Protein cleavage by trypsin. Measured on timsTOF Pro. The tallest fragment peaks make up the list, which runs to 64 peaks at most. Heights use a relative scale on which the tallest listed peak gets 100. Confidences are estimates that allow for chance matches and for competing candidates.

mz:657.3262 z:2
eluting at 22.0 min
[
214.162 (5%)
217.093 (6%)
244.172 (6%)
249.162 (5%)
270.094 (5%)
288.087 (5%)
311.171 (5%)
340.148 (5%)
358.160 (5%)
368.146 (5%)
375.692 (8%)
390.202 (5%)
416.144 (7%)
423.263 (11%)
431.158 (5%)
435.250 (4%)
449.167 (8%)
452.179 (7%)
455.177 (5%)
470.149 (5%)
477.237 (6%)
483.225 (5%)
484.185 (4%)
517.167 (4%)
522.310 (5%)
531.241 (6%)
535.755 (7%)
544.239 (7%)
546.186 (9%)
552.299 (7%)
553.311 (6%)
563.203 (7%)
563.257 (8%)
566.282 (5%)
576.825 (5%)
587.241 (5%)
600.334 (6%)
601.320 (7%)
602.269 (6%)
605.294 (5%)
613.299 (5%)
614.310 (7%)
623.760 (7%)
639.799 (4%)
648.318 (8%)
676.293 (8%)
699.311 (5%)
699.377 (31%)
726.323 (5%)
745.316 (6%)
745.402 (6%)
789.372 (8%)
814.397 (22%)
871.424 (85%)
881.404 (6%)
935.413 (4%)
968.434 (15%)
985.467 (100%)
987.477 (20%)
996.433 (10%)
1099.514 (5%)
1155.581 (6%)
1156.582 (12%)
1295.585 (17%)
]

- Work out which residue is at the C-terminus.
  Lysine, K.

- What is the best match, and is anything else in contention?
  {"ASGINGDFELYK": "confident"}

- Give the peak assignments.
  311.171 is b4-H2O | 390.202 is internal-FEL | 423.263 is y3 | 449.167 is internal-GDFE | 483.225 is b6-NH3 | 552.299 is y4 | 613.299 is y11-NH3 2+ | 648.318 is parent-H2O 2+ | 699.377 is y5 | 745.316 is b8-NH3 | 814.397 is y6 | 871.424 is y7 | 968.434 is y8-NH3 | 985.467 is y8 | 1155.581 is y10

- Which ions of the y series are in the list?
  y3, y4, y5, y6, y7, y8 and y10.

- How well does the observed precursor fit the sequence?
  The mass error is +6.0 ppm, as the calculated m/z is 657.3222.